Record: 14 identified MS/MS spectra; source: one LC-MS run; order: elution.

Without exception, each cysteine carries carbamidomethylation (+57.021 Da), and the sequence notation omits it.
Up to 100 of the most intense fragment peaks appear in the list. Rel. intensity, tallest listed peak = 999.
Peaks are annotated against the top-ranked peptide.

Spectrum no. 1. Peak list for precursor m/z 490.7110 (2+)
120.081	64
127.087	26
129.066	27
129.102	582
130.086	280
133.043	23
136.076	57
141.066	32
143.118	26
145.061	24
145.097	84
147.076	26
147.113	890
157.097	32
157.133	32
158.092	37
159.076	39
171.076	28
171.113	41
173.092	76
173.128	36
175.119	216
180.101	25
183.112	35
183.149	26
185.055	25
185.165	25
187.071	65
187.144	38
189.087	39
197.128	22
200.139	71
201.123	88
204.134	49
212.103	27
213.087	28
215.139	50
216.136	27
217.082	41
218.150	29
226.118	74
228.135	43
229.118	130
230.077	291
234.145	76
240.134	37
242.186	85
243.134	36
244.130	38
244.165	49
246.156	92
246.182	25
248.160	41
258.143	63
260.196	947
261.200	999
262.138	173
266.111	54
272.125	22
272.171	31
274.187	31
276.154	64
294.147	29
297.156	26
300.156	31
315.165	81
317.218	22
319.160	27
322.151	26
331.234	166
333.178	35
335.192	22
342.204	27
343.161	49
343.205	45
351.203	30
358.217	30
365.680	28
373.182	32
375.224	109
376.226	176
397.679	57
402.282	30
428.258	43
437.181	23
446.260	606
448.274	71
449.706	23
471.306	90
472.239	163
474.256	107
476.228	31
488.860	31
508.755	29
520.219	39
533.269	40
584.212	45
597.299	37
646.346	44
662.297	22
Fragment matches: {"175.119": "y1", "322.151": "y2", "437.181": "y3", "584.212": "y4", "397.679": "y6²⁺", "187.071": "b2", "158.092": "y1-NH3", "373.182": "y3-CH4SO", "520.219": "y4-CH4SO", "365.680": "y6-CH4SO²⁺", "266.111": "b3-H2O", "159.076": "a2"}
Candidate: EGPLM[Oxidation]DM[Oxidation]R
Conf.: 90%
Cleavages seen: 5 of 7 | From protein: WD repeat-containing protein 55 (WDR55, Q9H6Y2) | Taxon: Homo sapiens

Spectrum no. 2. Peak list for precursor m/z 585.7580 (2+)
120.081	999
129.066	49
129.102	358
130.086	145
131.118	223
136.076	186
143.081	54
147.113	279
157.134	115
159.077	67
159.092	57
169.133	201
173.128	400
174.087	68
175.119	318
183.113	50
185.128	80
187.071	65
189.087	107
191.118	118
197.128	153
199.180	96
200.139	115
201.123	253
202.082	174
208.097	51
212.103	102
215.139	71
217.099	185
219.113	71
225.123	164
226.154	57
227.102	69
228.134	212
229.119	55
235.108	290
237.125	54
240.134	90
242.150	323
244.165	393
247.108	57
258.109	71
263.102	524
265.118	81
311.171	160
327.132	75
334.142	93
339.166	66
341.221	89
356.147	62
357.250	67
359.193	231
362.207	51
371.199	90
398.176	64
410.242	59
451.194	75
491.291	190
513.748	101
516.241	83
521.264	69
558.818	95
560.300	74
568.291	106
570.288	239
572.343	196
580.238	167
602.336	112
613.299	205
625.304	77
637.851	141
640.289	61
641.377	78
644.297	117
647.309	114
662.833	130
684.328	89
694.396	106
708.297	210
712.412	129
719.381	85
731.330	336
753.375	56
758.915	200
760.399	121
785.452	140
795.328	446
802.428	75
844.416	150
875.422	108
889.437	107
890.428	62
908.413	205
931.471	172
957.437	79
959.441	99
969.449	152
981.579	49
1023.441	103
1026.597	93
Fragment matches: {"175.119": "y1", "451.194": "y3", "580.238": "y4", "708.297": "y5", "795.328": "y6", "908.413": "y7", "1023.441": "y8", "263.102": "b2", "516.241": "y4-CH4SO", "644.297": "y5-CH4SO", "731.330": "y6-CH4SO", "844.416": "y7-CH4SO", "959.441": "y8-CH4SO", "235.108": "a2", "120.081": "imm. F"}
Candidate: FDLSQEM[Oxidation]ER
Conf.: 99%
Cleavages seen: 7 of 8 | From protein: Ankyrin repeat domain-containing protein 13A (ANKRD13A, Q8IZ07) | Taxon: Homo sapiens

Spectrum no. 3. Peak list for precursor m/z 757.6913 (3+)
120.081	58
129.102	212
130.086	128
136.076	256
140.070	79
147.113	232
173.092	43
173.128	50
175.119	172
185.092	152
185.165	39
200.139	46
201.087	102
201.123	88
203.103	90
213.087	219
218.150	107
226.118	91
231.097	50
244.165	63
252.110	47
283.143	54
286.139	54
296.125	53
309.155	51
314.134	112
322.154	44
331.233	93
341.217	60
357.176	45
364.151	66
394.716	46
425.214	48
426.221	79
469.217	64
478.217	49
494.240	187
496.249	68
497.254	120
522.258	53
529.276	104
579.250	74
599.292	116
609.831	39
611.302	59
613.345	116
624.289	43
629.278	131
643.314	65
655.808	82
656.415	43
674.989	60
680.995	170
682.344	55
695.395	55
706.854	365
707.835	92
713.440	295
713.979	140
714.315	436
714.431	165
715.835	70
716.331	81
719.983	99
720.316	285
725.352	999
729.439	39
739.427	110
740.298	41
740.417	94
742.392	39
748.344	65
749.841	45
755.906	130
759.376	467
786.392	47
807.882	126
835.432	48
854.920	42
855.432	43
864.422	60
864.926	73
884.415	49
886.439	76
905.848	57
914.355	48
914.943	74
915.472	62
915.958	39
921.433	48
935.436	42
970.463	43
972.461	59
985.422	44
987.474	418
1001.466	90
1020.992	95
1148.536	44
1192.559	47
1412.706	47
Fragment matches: {"147.113": "y1", "218.150": "y2", "987.474": "y8", "494.240": "y8²⁺", "1412.706": "y12", "706.854": "y12²⁺", "807.882": "y14²⁺", "864.422": "y15²⁺", "914.943": "y16²⁺", "972.461": "y17²⁺", "1020.992": "y18²⁺", "680.995": "y18³⁺", "231.097": "b2", "129.102": "y1-H2O", "130.086": "y1-NH3", "200.139": "y2-H2O", "201.123": "y2-NH3", "213.087": "b2-H2O", "203.103": "a2", "296.125": "TPD-H2O internal", "314.134": "TPD internal", "629.278": "PDTLSD internal", "864.926": "y15²⁺ iso1"}
Candidate: ETPDTLSDPQTVPEEEREAK
Conf.: 90%
Cleavages seen: 9 of 19 | From protein: E3 ubiquitin-protein ligase listerin (LTN1, O94822) | Taxon: Homo sapiens

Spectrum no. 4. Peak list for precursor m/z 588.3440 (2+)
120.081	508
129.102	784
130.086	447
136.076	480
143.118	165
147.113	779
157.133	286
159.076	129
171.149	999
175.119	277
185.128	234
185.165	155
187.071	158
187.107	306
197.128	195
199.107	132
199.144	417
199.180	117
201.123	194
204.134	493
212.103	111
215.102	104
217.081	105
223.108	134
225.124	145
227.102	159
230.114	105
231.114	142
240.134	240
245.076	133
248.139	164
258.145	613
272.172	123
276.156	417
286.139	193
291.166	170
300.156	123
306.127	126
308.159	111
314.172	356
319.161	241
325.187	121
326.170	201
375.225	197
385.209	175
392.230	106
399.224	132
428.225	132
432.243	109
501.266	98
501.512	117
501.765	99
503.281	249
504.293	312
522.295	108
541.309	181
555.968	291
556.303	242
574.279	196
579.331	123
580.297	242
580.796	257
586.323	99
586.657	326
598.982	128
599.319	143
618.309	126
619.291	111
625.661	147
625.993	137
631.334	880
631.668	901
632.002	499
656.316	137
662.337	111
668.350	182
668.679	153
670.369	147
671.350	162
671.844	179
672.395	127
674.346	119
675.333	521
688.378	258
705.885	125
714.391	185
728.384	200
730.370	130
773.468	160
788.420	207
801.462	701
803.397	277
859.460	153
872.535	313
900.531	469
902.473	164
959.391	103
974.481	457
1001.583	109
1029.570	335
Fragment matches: {"147.113": "y1", "276.156": "y2", "375.225": "y3", "672.395": "y6", "504.293": "b4", "688.378": "b6", "801.462": "b7", "900.531": "b8", "1029.570": "b9", "129.102": "y1-H2O", "130.086": "y1-NH3", "258.145": "y2-H2O", "670.369": "b6-H2O", "671.350": "b6-NH3", "392.230": "b7-H2O²⁺", "773.468": "a7", "872.535": "a8", "1001.583": "a9", "120.081": "imm. F"}
Candidate: RSFIPSLVEK
Conf.: 99%
Cleavages seen: 5 of 9 | From protein: Ribosome biogenesis protein BOP1 (BOP1, Q14137) | Taxon: Homo sapiens

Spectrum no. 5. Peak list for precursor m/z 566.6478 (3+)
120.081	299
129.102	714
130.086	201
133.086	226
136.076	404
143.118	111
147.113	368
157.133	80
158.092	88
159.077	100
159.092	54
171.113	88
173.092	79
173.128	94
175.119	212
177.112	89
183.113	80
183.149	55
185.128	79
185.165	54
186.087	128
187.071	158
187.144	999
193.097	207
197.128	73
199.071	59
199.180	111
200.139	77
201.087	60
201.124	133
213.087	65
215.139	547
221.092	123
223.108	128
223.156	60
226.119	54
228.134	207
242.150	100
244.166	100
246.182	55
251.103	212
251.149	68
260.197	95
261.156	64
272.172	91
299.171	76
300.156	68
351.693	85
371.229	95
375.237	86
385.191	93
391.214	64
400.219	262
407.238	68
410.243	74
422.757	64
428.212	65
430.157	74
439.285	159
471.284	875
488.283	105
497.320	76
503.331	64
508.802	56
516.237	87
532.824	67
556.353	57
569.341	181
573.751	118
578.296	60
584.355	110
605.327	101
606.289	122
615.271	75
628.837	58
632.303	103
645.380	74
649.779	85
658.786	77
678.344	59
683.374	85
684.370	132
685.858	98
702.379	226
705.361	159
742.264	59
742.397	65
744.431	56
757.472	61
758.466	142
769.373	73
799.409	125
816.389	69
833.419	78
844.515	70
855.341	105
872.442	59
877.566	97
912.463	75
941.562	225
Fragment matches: {"147.113": "y1", "844.515": "y7", "422.757": "y7²⁺", "941.562": "y8", "471.284": "y8²⁺", "628.837": "y11²⁺", "685.858": "y12²⁺", "742.397": "y13²⁺", "215.139": "b2", "129.102": "y1-H2O", "130.086": "y1-NH3", "877.566": "y8-CH4SO", "439.285": "y8-CH4SO²⁺", "197.128": "b2-H2O", "187.144": "a2", "299.171": "INA internal", "428.212": "INAE internal", "430.157": "NAED internal"}
Candidate: TLINAEDPPM[Oxidation]VVVRK
Conf.: 90%
Cleavages seen: 6 of 14 | From protein: Ras GTPase-activating-like protein IQGAP1 (IQGAP1, P46940) | Taxon: Homo sapiens

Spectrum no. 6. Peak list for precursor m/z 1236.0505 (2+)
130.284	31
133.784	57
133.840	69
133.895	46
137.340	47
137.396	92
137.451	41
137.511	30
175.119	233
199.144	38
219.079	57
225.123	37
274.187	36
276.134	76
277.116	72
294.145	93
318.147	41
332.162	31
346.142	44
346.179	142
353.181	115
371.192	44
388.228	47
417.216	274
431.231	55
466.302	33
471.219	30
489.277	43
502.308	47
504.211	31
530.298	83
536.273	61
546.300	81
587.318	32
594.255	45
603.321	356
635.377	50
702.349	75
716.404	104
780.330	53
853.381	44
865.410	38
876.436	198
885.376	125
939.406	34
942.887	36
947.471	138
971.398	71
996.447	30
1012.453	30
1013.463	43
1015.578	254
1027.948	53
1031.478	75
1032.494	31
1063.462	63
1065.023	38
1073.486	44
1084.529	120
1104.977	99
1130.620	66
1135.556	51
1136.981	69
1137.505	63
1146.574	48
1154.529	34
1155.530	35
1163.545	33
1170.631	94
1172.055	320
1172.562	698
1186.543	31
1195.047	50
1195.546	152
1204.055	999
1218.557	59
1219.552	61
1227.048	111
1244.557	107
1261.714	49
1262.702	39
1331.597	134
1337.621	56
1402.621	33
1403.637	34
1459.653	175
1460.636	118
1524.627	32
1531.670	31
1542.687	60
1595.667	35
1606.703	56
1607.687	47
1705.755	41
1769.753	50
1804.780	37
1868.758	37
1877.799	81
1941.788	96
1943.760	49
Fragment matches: {"175.119": "y1", "274.187": "y2", "388.228": "y3", "489.277": "y4", "546.300": "y5", "603.321": "y6", "716.404": "y7", "876.436": "y8", "947.471": "y9", "1084.529": "y10", "1244.557": "y11", "1331.597": "y12", "1402.621": "y13", "1459.653": "y14", "1606.703": "y15", "1769.753": "y16", "885.376": "y16²⁺", "942.887": "y17²⁺", "1941.788": "y18", "971.398": "y18²⁺", "1027.948": "y19²⁺", "1063.462": "y20²⁺", "1136.981": "y21²⁺", "199.144": "b2", "346.179": "b3", "417.216": "b4", "530.298": "b5", "587.318": "b6", "702.349": "b7", "865.410": "b8", "1012.453": "b9", "1524.627": "b14", "1595.667": "b15", "1868.758": "b17", "1542.687": "y15-CH4SO", "1705.755": "y16-CH4SO", "853.381": "y16-CH4SO²⁺", "1877.799": "y18-CH4SO", "939.406": "y18-CH4SO²⁺", "1104.977": "y21-CH4SO²⁺", "466.302": "b5-CH4SO", "1163.545": "b12-CH4SO", "1460.636": "b14-CH4SO", "1531.670": "b15-CH4SO", "1804.780": "b17-CH4SO", "502.308": "a5", "1204.055": "p-CH4SO²⁺", "1227.048": "p-H2O²⁺", "318.147": "VM[Oxidation]A internal", "332.162": "M[Oxidation]AL internal", "431.231": "VM[Oxidation]AL internal"}
Candidate: VVM[Oxidation]ALGDYM[Oxidation]GASCHACIGGTNVR
Conf.: 99%
Cleavages seen: 21 of 22 | From protein: Eukaryotic initiation factor 4A-I (EIF4A1, P60842) | Taxon: Homo sapiens

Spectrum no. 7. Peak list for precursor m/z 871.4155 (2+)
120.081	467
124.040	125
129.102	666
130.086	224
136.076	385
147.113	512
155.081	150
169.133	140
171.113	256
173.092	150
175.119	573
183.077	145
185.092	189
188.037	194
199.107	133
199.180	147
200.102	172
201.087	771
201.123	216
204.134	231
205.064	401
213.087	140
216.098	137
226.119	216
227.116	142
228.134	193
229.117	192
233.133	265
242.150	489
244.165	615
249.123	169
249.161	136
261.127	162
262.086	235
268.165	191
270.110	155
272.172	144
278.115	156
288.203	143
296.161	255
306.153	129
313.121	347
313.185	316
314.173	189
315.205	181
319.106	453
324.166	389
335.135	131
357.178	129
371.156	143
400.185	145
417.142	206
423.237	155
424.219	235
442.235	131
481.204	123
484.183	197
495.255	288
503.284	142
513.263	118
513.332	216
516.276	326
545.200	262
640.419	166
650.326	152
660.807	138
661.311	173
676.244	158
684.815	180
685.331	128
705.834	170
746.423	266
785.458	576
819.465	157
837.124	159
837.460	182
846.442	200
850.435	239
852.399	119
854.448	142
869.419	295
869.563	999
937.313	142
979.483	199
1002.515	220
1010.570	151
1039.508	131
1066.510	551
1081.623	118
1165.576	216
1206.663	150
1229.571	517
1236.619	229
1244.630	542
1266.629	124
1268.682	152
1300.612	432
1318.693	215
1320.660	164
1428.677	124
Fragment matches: {"147.113": "y1", "244.165": "y2", "315.205": "y3", "503.284": "y5", "650.326": "y6", "850.435": "y8", "979.483": "y9", "1066.510": "y10", "1229.571": "y11", "1300.612": "y12", "1428.677": "y13", "201.087": "b2", "314.173": "b3", "442.235": "b4", "513.263": "b5", "129.102": "y1-H2O", "130.086": "y1-NH3", "1002.515": "y10-CH4SO", "1165.576": "y11-CH4SO", "1236.619": "y12-CH4SO", "705.834": "y13-H2O²⁺", "183.077": "b2-H2O", "296.161": "b3-H2O", "424.219": "b4-H2O", "495.255": "b5-H2O", "173.092": "a2", "313.185": "AIQ internal", "357.178": "TSAP internal", "136.076": "imm. Y"}
Candidate: EAIQAYSESLM[Oxidation]TSAPK
Conf.: 90%
Cleavages seen: 12 of 15

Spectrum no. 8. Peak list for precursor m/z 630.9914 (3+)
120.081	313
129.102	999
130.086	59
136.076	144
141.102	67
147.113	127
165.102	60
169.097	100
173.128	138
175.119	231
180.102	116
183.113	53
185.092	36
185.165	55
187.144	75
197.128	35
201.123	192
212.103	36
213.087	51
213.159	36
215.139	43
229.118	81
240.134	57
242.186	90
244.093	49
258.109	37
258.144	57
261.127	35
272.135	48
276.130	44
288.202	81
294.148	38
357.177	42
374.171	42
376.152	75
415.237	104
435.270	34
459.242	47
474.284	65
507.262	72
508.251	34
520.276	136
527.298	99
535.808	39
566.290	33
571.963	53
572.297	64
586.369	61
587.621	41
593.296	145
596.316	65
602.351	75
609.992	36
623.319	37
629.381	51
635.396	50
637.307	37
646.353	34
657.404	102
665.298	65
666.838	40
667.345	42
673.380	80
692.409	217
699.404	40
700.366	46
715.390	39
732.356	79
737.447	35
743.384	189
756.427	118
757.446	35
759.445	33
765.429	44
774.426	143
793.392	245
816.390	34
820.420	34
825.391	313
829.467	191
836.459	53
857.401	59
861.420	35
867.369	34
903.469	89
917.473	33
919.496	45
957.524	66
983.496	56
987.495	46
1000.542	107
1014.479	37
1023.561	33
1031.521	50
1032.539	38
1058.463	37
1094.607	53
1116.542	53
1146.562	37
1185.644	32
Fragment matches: {"175.119": "y1", "288.202": "y2", "435.270": "y3", "692.409": "y6", "829.467": "y7", "415.237": "y7²⁺", "957.524": "y8", "535.808": "y9²⁺", "1185.644": "y10", "666.838": "y11²⁺", "732.356": "y12²⁺", "825.391": "y14²⁺", "593.296": "y15³⁺", "242.186": "b2", "527.298": "y9-NH3²⁺", "793.392": "y14-CH4SO²⁺", "816.390": "y14-H2O²⁺", "141.102": "b3-H2O²⁺", "240.134": "GSL-H2O internal", "258.144": "GSL internal", "357.177": "DLQ internal", "376.152": "M[Oxidation]DL internal", "120.081": "imm. F", "667.345": "y11²⁺ iso1"}
Candidate: LKGEMM[Oxidation]DLQHGSLFLR
Conf.: 90%
Close rivals: LKGEM[Oxidation]MDLQHGSLFLR (5%)
Cleavages seen: 12 of 15 | From protein: L-lactate dehydrogenase A chain (LDHA, P00338) | Taxon: Homo sapiens

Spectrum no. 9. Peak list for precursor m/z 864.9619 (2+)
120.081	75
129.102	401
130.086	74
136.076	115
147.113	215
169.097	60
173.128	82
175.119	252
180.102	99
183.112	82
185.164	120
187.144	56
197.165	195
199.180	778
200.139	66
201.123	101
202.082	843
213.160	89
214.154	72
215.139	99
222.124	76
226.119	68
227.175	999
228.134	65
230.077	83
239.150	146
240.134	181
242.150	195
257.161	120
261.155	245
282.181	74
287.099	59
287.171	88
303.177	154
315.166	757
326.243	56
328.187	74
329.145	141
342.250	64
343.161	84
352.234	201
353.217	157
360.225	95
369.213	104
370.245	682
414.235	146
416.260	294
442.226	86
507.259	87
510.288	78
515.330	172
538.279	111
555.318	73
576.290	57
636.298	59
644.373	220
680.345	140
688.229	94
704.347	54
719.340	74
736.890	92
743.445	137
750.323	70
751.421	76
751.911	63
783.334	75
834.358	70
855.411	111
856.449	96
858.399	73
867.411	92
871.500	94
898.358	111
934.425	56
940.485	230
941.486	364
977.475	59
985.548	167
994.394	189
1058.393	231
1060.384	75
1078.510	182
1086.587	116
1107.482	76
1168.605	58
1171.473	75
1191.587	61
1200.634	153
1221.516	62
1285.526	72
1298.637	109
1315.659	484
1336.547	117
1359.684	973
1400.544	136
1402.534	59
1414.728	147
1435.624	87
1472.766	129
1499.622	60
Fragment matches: {"175.119": "y1", "576.290": "y4", "704.347": "y5", "1078.510": "y8", "1191.587": "y9", "1359.684": "y11", "680.345": "y11²⁺", "1472.766": "y12", "736.890": "y12²⁺", "257.161": "b2", "370.245": "b3", "239.150": "b2-H2O", "240.134": "b2-NH3", "352.234": "b3-H2O", "353.217": "b3-NH3", "342.250": "a3", "856.449": "p-NH3²⁺", "282.181": "IPA internal"}
Candidate: KQIPAITCIQSQWR
Conf.: 99%
Cleavages seen: 7 of 13 | From protein: Ras GTPase-activating-like protein IQGAP1 (IQGAP1, P46940) | Taxon: Homo sapiens

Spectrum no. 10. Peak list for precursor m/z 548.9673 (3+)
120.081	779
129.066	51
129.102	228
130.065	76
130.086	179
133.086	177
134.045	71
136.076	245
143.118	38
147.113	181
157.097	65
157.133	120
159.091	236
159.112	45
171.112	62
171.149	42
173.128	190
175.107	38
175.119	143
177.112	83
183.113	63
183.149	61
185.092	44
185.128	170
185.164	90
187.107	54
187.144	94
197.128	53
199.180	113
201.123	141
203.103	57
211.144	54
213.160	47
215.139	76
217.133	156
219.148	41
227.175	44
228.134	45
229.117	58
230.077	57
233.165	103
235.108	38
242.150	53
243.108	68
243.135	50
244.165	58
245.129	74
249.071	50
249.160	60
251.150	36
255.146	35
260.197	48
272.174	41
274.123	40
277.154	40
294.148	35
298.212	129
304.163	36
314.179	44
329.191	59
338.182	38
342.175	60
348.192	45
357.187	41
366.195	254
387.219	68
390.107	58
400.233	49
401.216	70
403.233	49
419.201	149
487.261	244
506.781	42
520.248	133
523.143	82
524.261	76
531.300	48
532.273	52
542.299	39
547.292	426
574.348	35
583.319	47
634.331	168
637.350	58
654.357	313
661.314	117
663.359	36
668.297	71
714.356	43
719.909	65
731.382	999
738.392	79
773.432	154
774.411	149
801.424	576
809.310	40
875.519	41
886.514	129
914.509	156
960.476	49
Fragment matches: {"175.119": "y1", "272.174": "y2", "329.191": "y3", "400.233": "y4", "487.261": "y5", "634.331": "y6", "731.382": "y7", "366.195": "y7²⁺", "583.319": "b5", "654.357": "b6", "801.424": "b7", "401.216": "b7²⁺", "914.509": "b8", "255.146": "y2-NH3", "714.356": "y7-NH3", "357.187": "y7-H2O²⁺", "773.432": "a7", "886.514": "a8", "120.081": "imm. F"}
Candidate: ERSPLAFIPFSAGPR
Conf.: 99%
Cleavages seen: 10 of 14

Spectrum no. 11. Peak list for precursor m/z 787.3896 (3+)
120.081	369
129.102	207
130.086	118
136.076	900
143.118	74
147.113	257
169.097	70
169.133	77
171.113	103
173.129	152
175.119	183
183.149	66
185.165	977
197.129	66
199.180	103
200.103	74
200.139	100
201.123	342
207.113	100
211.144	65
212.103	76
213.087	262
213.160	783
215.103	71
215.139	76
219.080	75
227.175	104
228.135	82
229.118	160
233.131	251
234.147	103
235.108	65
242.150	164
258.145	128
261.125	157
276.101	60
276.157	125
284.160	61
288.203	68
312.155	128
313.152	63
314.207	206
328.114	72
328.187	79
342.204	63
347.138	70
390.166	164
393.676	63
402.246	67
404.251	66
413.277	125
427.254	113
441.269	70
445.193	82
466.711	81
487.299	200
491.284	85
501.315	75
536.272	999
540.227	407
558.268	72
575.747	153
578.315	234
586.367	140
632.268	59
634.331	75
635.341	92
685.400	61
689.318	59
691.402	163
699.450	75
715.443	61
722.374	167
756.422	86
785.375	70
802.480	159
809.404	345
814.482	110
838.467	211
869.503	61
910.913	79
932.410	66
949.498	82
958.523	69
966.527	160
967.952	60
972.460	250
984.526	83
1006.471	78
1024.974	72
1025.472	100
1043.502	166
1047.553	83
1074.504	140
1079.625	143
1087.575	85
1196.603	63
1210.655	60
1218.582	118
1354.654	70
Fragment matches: {"147.113": "y1", "234.147": "y2", "404.251": "y4", "491.284": "y5", "578.315": "y6", "691.402": "y7", "838.467": "y8", "966.527": "y9", "1210.655": "y11", "171.113": "b2", "632.268": "b6", "932.410": "b9", "129.102": "y1-H2O", "130.086": "y1-NH3", "949.498": "y9-NH3", "143.118": "a2", "120.081": "imm. F"}
Candidate: VAM[Oxidation]QDATAQM[Oxidation]AMLQFISSGLSK
Conf.: 90%
Cleavages seen: 12 of 21 | From protein: Aconitate hydratase, mitochondrial (ACO2, Q99798) | Taxon: Homo sapiens

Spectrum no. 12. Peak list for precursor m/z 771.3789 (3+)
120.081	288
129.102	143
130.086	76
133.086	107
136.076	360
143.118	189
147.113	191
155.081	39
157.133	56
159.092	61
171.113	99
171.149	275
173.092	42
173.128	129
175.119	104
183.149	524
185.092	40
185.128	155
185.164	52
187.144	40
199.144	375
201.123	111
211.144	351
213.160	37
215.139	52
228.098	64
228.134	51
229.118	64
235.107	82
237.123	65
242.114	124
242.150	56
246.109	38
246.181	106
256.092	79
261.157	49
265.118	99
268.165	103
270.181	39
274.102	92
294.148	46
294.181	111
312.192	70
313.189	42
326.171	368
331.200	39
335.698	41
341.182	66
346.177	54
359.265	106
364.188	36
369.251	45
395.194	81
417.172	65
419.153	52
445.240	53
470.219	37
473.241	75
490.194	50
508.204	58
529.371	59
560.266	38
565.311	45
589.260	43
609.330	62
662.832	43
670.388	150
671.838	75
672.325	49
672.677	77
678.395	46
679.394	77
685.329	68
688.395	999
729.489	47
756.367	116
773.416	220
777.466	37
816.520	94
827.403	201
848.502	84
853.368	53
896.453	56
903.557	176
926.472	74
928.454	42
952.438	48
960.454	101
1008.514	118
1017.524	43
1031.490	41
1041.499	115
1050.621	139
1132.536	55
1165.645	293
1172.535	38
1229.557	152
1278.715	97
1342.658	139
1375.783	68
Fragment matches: {"147.113": "y1", "294.148": "y2", "395.194": "y3", "609.330": "y5", "960.454": "y8", "1031.490": "y9", "1132.536": "y10", "1342.658": "y12", "671.838": "y12²⁺", "274.102": "b3", "508.204": "b5", "129.102": "y1-H2O", "130.086": "y1-NH3", "331.200": "y3-CH4SO", "896.453": "y8-CH4SO", "662.832": "y12-H2O²⁺", "256.092": "b3-H2O", "419.153": "b4-H2O", "490.194": "b5-H2O", "589.260": "b6-H2O", "853.368": "b8-H2O", "952.438": "b9-H2O", "246.109": "a3", "136.076": "imm. Y"}
Candidate: DGTYAVTYVPLTAGMYTLTM[Oxidation]K
Conf.: 99%
Cleavages seen: 10 of 20 | From protein: Filamin-B (FLNB, O75369) | Taxon: Homo sapiens

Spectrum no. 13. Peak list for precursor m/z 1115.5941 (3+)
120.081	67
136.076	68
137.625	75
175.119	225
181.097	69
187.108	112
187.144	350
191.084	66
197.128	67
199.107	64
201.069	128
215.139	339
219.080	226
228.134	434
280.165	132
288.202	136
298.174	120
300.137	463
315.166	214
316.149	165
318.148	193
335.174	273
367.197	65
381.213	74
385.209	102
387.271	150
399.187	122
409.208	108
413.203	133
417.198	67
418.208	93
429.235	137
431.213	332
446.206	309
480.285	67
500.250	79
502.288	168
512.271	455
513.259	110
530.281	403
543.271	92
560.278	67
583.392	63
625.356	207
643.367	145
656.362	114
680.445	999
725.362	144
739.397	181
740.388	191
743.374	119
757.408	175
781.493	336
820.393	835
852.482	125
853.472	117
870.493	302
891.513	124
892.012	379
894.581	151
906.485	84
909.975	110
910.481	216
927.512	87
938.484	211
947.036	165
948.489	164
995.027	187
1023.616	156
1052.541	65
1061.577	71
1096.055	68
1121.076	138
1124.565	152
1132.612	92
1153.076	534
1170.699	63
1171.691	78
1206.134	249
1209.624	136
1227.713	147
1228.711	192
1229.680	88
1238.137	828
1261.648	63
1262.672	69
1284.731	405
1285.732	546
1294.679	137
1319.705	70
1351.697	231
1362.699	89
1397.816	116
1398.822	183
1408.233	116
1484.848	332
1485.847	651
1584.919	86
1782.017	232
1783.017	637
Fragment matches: {"175.119": "y1", "560.278": "y6", "820.393": "y8", "948.489": "y9", "1061.577": "y10", "1132.612": "y11", "1261.648": "y12", "1362.699": "y13", "909.975": "y17²⁺", "938.484": "y18²⁺", "995.027": "y19²⁺", "1052.541": "y20²⁺", "1096.055": "y21²⁺", "1124.565": "y22²⁺", "1153.076": "y23²⁺", "1209.624": "y24²⁺", "1238.137": "y25²⁺", "1294.679": "y26²⁺", "1351.697": "y27²⁺", "1408.233": "y28²⁺", "215.139": "b2", "431.213": "b4", "530.281": "b5", "643.367": "b6", "757.408": "b7", "870.493": "b8", "927.512": "b9", "906.485": "y18-CH4SO²⁺", "1121.076": "y23-CH4SO²⁺", "1206.134": "y25-CH4SO²⁺", "1262.672": "y26-CH4SO²⁺", "197.128": "b2-H2O", "298.174": "b3-H2O", "413.203": "b4-H2O", "512.271": "b5-H2O", "625.356": "b6-H2O", "739.397": "b7-H2O", "740.388": "b7-NH3", "852.482": "b8-H2O", "853.472": "b8-NH3", "910.481": "b9-NH3", "187.144": "a2", "502.288": "a5", "228.134": "IN internal", "315.166": "IGGS internal", "316.149": "TDV internal", "429.235": "ITDV internal", "136.076": "imm. Y"}
Candidate: TITDVINIGIGGSDLGPLM[Oxidation]VTEALKPYSSGGPR
Conf.: 90%
Cleavages seen: 22 of 32 | From protein: Glucose-6-phosphate isomerase (GPI, P06744) | Taxon: Homo sapiens
Looks chimeric with: MSVQPTVSLGGFEITPPVVLR (2+, m/z 1114.12): b2 219.080, y2 288.202, b3 318.148, y3 387.271, b4 446.206, y5 583.392, y6 680.445, b7 743.374, y7 781.493, y8 894.581, y9 1023.616, y11 1227.713, y12 1284.731, y13 1397.816, y14 1484.848, y17 1782.017

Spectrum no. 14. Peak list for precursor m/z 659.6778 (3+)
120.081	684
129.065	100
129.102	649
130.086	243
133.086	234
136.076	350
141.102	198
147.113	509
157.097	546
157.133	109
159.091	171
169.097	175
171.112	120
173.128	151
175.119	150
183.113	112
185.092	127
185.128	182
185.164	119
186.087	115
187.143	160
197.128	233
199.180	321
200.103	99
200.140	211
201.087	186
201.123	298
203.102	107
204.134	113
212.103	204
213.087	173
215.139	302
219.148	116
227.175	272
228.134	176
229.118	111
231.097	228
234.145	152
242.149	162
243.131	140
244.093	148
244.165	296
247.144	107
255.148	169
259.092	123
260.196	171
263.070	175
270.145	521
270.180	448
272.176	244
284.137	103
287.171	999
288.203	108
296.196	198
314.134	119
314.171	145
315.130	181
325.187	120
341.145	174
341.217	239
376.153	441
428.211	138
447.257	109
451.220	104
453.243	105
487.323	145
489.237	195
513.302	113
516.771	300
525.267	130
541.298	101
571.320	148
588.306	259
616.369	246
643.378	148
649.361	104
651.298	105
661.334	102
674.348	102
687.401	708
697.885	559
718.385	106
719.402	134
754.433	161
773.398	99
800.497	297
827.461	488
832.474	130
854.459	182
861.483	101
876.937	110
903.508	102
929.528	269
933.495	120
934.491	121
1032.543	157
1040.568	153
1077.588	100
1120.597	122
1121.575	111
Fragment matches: {"147.113": "y1", "260.196": "y2", "187.143": "y3²⁺", "487.323": "y4", "244.165": "y4²⁺", "616.369": "y5", "687.401": "y6", "929.528": "y8", "263.070": "b2", "376.153": "b3", "489.237": "b4", "588.306": "b5", "129.102": "y1-H2O", "130.086": "y1-NH3", "1040.568": "y9-H2O", "314.171": "ELA internal", "315.130": "AEN internal", "341.217": "NIL internal", "428.211": "LAEN internal"}
Candidate: M[Oxidation]DILVTETEELAENILK
Conf.: 99%
Cleavages seen: 11 of 16 | From protein: HAUS augmin-like complex subunit 2 (HAUS2, Q9NVX0) | Taxon: Homo sapiens

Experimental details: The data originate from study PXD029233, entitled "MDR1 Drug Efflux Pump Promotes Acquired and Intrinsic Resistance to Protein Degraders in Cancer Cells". The sample was prepared from Homo sapiens. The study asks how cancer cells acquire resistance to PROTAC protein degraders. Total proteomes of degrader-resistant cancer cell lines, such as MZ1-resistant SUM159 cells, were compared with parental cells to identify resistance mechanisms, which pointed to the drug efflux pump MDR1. Sample details: strain: SUM159; material: cancer cells; resistance: MZ1-resistant; extract: total proteome. The enzyme used for digestion was trypsin. Spectra were acquired by HCD fragmentation.